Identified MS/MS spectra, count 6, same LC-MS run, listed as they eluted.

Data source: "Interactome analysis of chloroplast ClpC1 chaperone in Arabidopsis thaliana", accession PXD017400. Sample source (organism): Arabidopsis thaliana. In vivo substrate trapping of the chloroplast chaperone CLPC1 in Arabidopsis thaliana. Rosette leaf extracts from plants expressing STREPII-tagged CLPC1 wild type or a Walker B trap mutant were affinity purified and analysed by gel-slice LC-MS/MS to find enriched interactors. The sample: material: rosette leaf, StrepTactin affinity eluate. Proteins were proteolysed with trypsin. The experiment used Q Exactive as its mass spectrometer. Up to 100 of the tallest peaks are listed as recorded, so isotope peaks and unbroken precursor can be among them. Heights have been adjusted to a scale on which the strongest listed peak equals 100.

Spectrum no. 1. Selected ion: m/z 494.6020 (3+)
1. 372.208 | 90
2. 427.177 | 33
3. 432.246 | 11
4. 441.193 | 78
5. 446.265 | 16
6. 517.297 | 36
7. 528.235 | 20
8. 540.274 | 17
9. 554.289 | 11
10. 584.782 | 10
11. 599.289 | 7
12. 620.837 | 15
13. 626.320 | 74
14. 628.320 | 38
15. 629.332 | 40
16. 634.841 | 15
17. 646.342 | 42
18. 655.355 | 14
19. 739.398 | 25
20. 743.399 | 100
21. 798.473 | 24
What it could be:
1. GKPEVDLPEAEIGK - 90%
Calculated monoisotopic mass: 1480.7773 Da
Intensity explained: 59%
Peaks accounted for:
372.208,y7^2+
446.265,y4
517.297,y5
626.320,b6
628.320,y6-H2O
646.342,y6
739.398,b7
743.399,y7

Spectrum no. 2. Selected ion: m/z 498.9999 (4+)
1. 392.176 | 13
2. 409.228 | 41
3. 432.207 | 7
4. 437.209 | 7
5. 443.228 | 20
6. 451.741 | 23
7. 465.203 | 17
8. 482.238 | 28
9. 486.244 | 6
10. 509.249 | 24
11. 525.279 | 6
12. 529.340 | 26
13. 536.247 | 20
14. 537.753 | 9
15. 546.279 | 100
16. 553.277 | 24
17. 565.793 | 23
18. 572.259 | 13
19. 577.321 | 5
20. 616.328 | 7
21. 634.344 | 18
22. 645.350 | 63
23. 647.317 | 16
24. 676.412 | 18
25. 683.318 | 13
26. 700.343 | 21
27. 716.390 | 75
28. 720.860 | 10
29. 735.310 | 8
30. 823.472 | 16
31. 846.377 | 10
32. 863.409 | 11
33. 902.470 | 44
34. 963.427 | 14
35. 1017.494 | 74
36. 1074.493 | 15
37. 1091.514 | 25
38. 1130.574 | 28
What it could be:
1. KSEHAFYLDWAVHSFR - 95%
Calculated monoisotopic mass: 1991.9642 Da
Intensity explained: 83%
Peaks accounted for:
409.228,y3
432.207,b7^2+
443.228,y7-NH3^2+
451.741,y7^2+
465.203,b4-NH3
482.238,b4
509.249,y8^2+
525.279,a5
536.247,b5-NH3
537.753,b9-NH3^2+
546.279,y4
553.277,b5
565.793,y9^2+
645.350,y5
647.317,y10^2+
683.318,b6-NH3
700.343,b6
716.390,y6
720.860,y11^2+
846.377,b7-NH3
863.409,b7
902.470,y7
1017.494,y8
1074.493,b9-NH3
1091.514,b9
1130.574,y9

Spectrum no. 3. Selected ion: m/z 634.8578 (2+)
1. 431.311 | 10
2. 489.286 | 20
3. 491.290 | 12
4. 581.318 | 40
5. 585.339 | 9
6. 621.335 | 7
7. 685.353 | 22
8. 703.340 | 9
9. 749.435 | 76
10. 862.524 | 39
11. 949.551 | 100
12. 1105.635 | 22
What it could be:
1. YGVSLLFTNVR - 99%
Calculated monoisotopic mass: 1267.6925 Da
Intensity explained: 70%
Peaks accounted for:
489.286,y4
749.435,y6
862.524,y7
949.551,y8
1105.635,y10

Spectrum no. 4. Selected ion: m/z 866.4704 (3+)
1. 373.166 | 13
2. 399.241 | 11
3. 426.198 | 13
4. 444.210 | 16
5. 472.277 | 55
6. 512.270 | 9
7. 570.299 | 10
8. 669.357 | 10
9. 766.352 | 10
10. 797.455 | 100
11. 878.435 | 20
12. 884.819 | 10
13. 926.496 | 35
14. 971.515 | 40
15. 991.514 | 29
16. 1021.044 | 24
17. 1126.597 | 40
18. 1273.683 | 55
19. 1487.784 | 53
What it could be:
1. ALDSGIVAQAALDVFTVEPPVKDNK - 90%
Calculated monoisotopic mass: 2596.3748 Da
Intensity explained: 68%
Peaks accounted for:
426.198,b5-H2O
444.210,b5
797.455,y7
926.496,b10
971.515,y18^2+
1021.044,y19^2+
1126.597,y10
1273.683,y11
1487.784,y13

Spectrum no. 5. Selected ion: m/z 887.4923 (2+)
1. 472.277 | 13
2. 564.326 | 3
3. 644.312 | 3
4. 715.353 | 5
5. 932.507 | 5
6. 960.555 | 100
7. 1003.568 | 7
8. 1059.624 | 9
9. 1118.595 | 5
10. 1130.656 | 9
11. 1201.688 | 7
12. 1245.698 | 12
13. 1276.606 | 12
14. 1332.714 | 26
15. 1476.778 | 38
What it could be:
1. AIIGSSDAVPSLVEFIR - 90%
Calculated monoisotopic mass: 1772.9672 Da
Intensity explained: 80%
Peaks accounted for:
564.326,y4
715.353,b8
960.555,y8
1059.624,y9
1130.656,y10
1245.698,y11
1332.714,y12
1476.778,y14

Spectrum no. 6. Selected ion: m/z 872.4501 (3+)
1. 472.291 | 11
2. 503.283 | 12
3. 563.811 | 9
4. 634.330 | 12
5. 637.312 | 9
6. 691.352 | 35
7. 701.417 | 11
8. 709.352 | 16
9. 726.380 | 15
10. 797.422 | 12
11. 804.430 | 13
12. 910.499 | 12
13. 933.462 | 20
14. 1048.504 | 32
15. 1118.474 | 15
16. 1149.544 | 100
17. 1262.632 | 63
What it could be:
1. ANLQDLAALTGGEVITDELGMNLEK - 90%
Calculated monoisotopic mass: 2614.3160 Da
Intensity explained: 86%
Peaks accounted for:
503.283,y4
634.330,y5
691.352,y6
709.352,b7-NH3
726.380,b7
797.422,b8
804.430,y7
910.499,b9
933.462,y8
1048.504,y9
1149.544,y10
1262.632,y11